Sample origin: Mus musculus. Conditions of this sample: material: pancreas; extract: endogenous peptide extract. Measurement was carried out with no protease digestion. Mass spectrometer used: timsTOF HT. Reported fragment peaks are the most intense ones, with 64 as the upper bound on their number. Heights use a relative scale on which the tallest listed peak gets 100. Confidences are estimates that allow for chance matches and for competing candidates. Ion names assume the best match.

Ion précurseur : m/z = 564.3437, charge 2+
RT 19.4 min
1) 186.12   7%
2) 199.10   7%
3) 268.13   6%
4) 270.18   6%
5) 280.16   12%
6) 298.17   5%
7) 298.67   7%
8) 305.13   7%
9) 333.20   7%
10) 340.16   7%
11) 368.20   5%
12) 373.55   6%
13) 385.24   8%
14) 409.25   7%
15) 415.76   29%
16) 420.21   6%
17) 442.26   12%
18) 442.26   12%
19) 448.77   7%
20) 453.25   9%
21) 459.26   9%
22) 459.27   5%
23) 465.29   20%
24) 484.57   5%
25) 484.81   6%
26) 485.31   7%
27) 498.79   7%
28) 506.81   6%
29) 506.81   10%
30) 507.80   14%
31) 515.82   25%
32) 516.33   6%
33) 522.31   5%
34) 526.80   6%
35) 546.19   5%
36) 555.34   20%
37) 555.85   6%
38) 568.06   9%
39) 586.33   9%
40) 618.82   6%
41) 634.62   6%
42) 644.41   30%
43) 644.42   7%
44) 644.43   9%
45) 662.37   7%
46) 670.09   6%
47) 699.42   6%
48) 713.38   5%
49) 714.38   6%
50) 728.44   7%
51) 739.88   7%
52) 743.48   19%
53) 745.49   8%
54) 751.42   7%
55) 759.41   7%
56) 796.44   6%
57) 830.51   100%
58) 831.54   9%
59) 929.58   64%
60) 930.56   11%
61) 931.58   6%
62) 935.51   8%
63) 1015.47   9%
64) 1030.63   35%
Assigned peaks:
644.41	y5
743.48	y6
830.51	y7
415.76	y7²⁺
929.58	y8
465.29	y8²⁺
1030.63	y9
515.82	y9²⁺
298.17	b3
442.26	b8²⁺
498.79	b9²⁺
506.81	y9-H2O²⁺
280.16	b3-H2O
270.18	a3
555.34	prec-H2O²⁺
Shortlist:
1. PTVSVKRDLL (very strong)
Calculated monoisotopic mass: 1126.6710 Da; Mass error: +1.6 ppm; Intensity explained: 53%; Backbone bonds with an ion: 7 of 9; Protein: Phenylalanine--tRNA ligase beta subunit (Farsb, Q9WUA2); Residues: 2-11; Measured neutral mass: 1126.673 Da; Order not fixed by the main ion series: K6-D8